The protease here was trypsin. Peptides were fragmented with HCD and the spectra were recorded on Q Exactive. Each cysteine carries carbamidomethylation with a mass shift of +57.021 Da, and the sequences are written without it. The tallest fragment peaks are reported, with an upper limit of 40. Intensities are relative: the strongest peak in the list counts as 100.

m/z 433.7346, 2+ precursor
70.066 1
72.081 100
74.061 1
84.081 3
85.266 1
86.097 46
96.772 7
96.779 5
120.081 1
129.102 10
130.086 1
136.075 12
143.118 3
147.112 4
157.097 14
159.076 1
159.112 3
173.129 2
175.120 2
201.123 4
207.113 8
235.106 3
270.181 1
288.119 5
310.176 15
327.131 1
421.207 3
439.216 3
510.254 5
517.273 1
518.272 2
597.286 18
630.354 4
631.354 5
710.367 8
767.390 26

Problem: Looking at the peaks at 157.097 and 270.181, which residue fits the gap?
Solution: Gap: 113.084 | Match: leucine or isoleucine (L/I) | Residue mass: 113.084

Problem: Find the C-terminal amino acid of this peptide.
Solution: The residue is lysine (K).

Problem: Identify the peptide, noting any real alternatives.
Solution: {"VGLSAEYK": "99%"}

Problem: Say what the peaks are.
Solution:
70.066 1 n/a
72.081 100 immonium V
74.061 1 n/a
84.081 3 immonium K-NH3
85.266 1 n/a
86.097 46 immonium L/I
96.772 7 n/a
96.779 5 n/a
120.081 1 n/a
129.102 10 a2
130.086 1 y1-NH3
136.075 12 immonium Y
143.118 3 n/a
147.112 4 y1
157.097 14 b2
159.076 1 int(SA)
159.112 3 n/a
173.129 2 int(LS-CO)
175.120 2 n/a
201.123 4 int(LS)
207.113 8 n/a
235.106 3 n/a
270.181 1 b3
288.119 5 int(SAE)
310.176 15 y2
327.131 1 n/a
421.207 3 y3-H2O
439.216 3 y3
510.254 5 y4
517.273 1 n/a
518.272 2 n/a
597.286 18 y5
630.354 4 n/a
631.354 5 n/a
710.367 8 y6
767.390 26 y7